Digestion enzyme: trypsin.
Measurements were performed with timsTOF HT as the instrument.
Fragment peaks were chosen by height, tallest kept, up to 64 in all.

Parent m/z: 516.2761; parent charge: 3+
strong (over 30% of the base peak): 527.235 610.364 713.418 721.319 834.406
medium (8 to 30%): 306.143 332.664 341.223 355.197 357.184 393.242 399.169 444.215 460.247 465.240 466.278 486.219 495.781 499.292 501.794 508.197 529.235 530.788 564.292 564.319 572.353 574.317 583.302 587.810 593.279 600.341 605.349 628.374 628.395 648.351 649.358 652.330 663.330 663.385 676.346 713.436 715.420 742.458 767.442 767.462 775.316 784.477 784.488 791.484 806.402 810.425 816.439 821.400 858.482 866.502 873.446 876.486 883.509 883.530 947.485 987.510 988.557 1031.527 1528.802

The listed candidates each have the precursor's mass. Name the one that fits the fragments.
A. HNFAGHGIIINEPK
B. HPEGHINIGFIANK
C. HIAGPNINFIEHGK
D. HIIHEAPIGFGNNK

HNFAGHGIIINEPK, labeled A. Series b and y, matched ions: 11 for A, 2 for B, 0 for C and 0 for D.

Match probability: 99%
Fragment ions: y5 = 600.341 | y6 +I = 713.418 | y8 +GI = 883.530 | y12++ = 648.351 | b5 = 527.235 | b7 +HG = 721.319 | b8 +I = 834.406 | b9 +I = 947.485 | b10++ +I = 530.788 | b11++ +N = 587.810 | b12++ +E = 652.330 | y3-H2O = 355.197 | y5-NH3 = 583.302 | y8-NH3 = 866.502 | y9-H2O++ = 501.794 | b9-H2O++ = 465.240 | a8 = 806.402